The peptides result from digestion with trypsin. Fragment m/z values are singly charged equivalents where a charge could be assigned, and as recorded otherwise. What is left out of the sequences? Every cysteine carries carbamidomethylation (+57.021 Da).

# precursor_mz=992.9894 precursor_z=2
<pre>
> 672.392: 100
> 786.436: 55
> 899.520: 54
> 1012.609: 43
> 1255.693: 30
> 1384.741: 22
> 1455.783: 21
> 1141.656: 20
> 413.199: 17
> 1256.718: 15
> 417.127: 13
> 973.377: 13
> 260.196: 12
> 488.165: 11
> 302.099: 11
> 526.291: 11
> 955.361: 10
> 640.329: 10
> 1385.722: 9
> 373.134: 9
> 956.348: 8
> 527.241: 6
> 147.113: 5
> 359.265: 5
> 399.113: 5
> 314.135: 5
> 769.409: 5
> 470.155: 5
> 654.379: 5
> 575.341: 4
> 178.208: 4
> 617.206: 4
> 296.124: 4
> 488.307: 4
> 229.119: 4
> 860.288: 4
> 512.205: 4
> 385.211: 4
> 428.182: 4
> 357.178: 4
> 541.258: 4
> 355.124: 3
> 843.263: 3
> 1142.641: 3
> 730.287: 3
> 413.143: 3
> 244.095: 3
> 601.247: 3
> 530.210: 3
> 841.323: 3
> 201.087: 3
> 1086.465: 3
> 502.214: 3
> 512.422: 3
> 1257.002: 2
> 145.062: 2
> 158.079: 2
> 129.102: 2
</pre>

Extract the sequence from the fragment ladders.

The precursor has m/z 992.9894 and charge 2+, which gives a neutral mass of 1983.964 Da.

The y-ion series, read from the C-terminus, with a start of 19.018 (water plus a proton):
y1 147.113: +128.095 = K
y2 260.196: +113.083 = L/I
y3 359.265: +99.069 = V
y4 488.307: +129.042 = E
y5 575.341: +87.034 = S
y6 672.392: +97.051 = P
y7 786.436: +114.044 = N
y8 899.520: +113.084 = L/I
y9 1012.609: +113.089 = L/I
y10 1141.656: +129.047 = E
y11 1255.693: +114.037 = N
y12 1384.741: +129.048 = E
y13 1455.783: +71.042 = A
Spacing between the final y ion and MH+: 529.19 = residues left unassigned

The b ladder begins at 1.007 (a proton) and is read from the N-terminus:
b2 229.119: +228.112 = a gap consistent with D + L/I, or E + V, or M + P
b ion 530.210: +301.091 = a gap consistent with D + W
b ion 601.247: +71.037 = A
b ion 730.287: +129.040 = E
b ion 973.377: +243.090 = a gap consistent with D + Q, or E + N, or G + W
b ion 1086.465: +113.088 = L/I

Reading, N- to C-terminus: <228.112><301.091>AENELLNPSEVLK (unresolved stretches are given as masses). Mass does not tell L from I, so L stands for either.

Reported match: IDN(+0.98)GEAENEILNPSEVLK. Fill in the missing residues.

228.112 = ID (calculated 228.111)
301.091 = N(+0.98)GE (calculated 301.091)
Its calculated mass is 1983.964 Da, and the precursor gives 1983.964.

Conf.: 95%
Peak assignments:
m/z 129.102: y1-H2O
m/z 147.113: y1
m/z 201.087: internal EA
m/z 229.119: b2
m/z 244.095: internal EN
m/z 260.196: y2
m/z 296.124: internal PSE-H2O
m/z 302.099: internal N(+0.98)GE
m/z 314.135: internal PSE
m/z 355.124: internal ENE-H2O
m/z 357.178: internal NEI
m/z 359.265: y3
m/z 373.134: internal ENE
m/z 417.127: internal DN(+0.98)GE
m/z 488.307: y4
m/z 502.214: a5
m/z 512.205: b5-H2O
m/z 526.291: internal PSEVL
m/z 530.210: b5
m/z 575.341: y5
m/z 601.247: b6
m/z 654.379: y6-H2O
m/z 672.392: y6
m/z 730.287: b7
m/z 769.409: y7-NH3
m/z 786.436: y7
m/z 899.520: y8
m/z 955.361: b9-H2O
m/z 956.348: b9-NH3
m/z 973.377: b9
m/z 1012.609: y9
m/z 1086.465: b10
m/z 1141.656: y10
m/z 1255.693: y11
m/z 1384.741: y12
m/z 1455.783: y13